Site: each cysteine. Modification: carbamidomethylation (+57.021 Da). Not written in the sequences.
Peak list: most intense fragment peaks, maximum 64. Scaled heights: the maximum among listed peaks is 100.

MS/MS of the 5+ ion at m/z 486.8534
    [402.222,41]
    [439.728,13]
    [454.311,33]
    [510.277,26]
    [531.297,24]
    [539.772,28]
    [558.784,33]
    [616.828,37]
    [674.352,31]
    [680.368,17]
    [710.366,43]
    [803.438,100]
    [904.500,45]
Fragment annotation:
ion	m/z
y4+	454.311
y7+	803.438
y7++	402.222
y8+	904.500
Proposed sequence: YETPAHTDIDKVGVTPDHPLPK [tentative]
Measured neutral mass: 2429.231 Da

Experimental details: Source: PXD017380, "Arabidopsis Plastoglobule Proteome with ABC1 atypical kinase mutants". Taxonomy: Arabidopsis thaliana. Conditions of this sample: strain: Col-0; time: 2.5 weeks growth; medium: soil, 16 hour photoperiod. Enzymatic digestion was performed using trypsin. Run on Q Exactive.